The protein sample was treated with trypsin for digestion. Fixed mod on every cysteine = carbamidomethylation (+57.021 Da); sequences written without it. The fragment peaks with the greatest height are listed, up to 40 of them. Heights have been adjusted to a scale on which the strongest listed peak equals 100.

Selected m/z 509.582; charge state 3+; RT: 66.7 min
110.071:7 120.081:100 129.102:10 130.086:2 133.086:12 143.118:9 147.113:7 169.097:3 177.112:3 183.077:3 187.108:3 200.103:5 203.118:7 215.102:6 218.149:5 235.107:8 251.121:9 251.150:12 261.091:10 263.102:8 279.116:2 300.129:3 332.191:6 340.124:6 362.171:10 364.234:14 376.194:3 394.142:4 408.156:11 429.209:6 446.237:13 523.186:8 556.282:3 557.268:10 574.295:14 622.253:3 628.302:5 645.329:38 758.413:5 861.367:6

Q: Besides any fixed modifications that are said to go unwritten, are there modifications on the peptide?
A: No, there is none to report.

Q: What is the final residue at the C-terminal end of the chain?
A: Lysine (K).

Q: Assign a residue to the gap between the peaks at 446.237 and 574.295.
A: Measured gap 128.058 versus residue mass 128.059: a match to glutamine (Q).

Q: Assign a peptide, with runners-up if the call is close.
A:
1) VDFMEFLAQNNAK	0.99

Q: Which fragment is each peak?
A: immonium F 120.08, y1-H2O 129.10, y1-NH3 130.09, y1 147.11, a2 187.11, int. AQ 200.10, b2 215.10, y2 218.15, int. DF-CO 235.11, int. FM-CO 251.12, int. ME 261.09, int. DF 263.10, int. FM 279.12, int. NNA 300.13, y3 332.19, b3 362.17, int. DFM 394.14, int. FME 408.16, y4-NH3 429.21, y4 446.24, int. DFME 523.19, y5-NH3 557.27, y5 574.30, b5 622.25, y6-NH3 628.30, y6 645.33, y7 758.41

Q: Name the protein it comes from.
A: Cytotoxicity-associated immunodominant antigen (cagA, Q9ZLT1, Helicobacter pylori), residues 401 to 413.

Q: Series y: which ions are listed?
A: y1, y2, y3, y4, y5, y6 and y7.

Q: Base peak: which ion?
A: That peak, m/z 120.081, is immonium F: the immonium ion of phenylalanine.

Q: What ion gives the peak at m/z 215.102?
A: Peak at m/z 215.102, assigned b2: the first 2 residues (VD), charge 1+.